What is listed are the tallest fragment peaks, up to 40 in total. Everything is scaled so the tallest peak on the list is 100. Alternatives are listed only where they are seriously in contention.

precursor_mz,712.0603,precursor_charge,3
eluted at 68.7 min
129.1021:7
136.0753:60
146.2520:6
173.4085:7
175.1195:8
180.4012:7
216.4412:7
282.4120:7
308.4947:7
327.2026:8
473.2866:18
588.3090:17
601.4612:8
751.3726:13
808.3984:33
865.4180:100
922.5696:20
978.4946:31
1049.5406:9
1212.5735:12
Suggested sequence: VGVAVVNGLLYAIGGYDGQLR [99%]
Modifications: none
Chemical formula: C97H156N26O28
Source protein: Kelch-like protein 18 (KLHL18, O94889)
Residues: 329-349
Stretches of unproven order: V1-A4, V5-L10, G18-L20
Labelled peaks: 129.1021 is a(2)+; 136.0753 is Y immonium; 175.1195 is y(1)+; 327.2026 is b(4)+; 473.2866 is y(4)+; 588.3090 is y(5)+; 751.3726 is y(6)+; 808.3984 is y(7)+; 865.4180 is y(8)+; 922.5696 is b(10)+; 978.4946 is y(9)+; 1049.5406 is y(10)+

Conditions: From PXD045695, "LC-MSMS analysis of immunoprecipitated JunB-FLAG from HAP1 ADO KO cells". organism=Homo sapiens. Sample conditions: strain: HAP1; material: cells; genotype: ADO knockout, transfected with JUNB-FLAG plasmid; health: chronic myelogenous leukemia derived cell line; treatment: non-targeting control siRNA; dose: 25 nM siRNA; medium: IMDM; extract: JUNB-FLAG immunoprecipitation (Flag-Trap), Arg-C digest. Fragmentation was carried out by HCD, with Orbitrap Eclipse as the instrument.